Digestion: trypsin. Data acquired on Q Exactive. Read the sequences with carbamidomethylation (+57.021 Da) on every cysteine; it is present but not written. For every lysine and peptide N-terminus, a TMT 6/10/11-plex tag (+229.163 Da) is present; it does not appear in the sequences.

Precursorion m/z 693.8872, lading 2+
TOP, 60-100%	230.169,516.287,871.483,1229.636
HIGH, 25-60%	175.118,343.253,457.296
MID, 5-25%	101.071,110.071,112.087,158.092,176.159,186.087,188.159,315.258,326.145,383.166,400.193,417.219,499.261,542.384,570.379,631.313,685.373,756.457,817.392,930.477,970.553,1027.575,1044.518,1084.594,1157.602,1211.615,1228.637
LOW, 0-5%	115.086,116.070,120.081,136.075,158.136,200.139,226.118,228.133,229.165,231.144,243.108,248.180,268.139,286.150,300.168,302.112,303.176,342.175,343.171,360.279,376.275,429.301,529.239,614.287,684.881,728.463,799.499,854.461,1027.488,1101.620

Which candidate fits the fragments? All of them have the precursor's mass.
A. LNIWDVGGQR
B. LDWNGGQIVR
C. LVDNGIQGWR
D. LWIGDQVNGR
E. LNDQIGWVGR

Option: A; peptide: LNIWDVGGQR. Matching the b and y ions to the spectrum gives 16 for A, 3 for B, 3 for C, 3 for D and 5 for E.

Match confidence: very high, 99%
Peak assignments: {"101.071": "imm Q", "112.087": "imm R-NH3", "158.092": "y1-NH3", "175.118": "y1", "186.087": "int GQ", "200.139": "int NI-CO", "228.133": "int NI", "230.169": "whole tag", "243.108": "int GGQ", "286.150": "y2-NH3", "300.168": "int IW", "302.112": "int WD", "303.176": "y2", "315.258": "a1", "342.175": "int VGGQ", "343.171": "y3-NH3", "343.253": "b1", "400.193": "y4-NH3", "417.219": "y4", "429.301": "a2", "457.296": "b2", "499.261": "y5-NH3", "516.287": "y5", "529.239": "int NIWD", "542.384": "a3", "570.379": "b3", "614.287": "y6-NH3", "631.313": "y6", "684.881": "parent-H2O++", "685.373": "parent-NH3++", "728.463": "a4", "756.457": "b4", "817.392": "y7", "854.461": "b5-NH3", "871.483": "b5", "930.477": "y8", "970.553": "b6", "1027.488": "y9-NH3", "1027.575": "b7", "1044.518": "y9", "1084.594": "b8"}